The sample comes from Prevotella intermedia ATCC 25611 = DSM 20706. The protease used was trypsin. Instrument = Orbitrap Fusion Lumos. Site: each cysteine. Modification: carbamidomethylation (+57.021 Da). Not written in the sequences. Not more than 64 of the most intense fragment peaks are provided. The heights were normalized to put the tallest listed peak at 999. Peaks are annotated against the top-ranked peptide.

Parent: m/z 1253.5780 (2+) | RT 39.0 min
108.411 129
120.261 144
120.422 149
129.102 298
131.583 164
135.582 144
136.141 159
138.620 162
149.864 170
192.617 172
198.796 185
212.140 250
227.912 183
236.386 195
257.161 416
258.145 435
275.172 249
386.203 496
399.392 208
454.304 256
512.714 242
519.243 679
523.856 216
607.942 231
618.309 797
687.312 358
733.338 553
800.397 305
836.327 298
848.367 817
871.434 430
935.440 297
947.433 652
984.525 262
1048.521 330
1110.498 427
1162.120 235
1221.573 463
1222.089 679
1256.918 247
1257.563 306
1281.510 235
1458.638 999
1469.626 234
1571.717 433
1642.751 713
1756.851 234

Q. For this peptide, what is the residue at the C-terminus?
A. That is lysine (K).

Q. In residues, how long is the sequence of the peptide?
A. Residue count: 21.

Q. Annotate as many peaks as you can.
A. [(129.102, "y1-H2O"), (212.140, "b2-CH4SO"), (257.161, "y2-H2O"), (258.145, "y2-NH3"), (275.172, "y2"), (386.203, "y3-H2O"), (519.243, "y4"), (618.309, "y5"), (687.312, "b6-CH4SO"), (733.338, "y6"), (800.397, "b7-CH4SO"), (848.367, "y7"), (871.434, "b8-CH4SO"), (935.440, "b8"), (947.433, "y8"), (984.525, "b9-CH4SO"), (1048.521, "b9"), (1110.498, "y9"), (1221.573, "precursor-CH4SO^2+"), (1257.563, "y10"), (1458.638, "y12"), (1571.717, "y13"), (1642.751, "y14")]

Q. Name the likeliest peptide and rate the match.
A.
1) KM[Oxidation]QM[Oxidation]AEIAISNFYVDDVDEQK (prob. 99%)

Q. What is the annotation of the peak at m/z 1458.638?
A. The ion y12 accounts for m/z 1458.638: the last 12 residues (SNFYVDDVDEQK), charge 1+.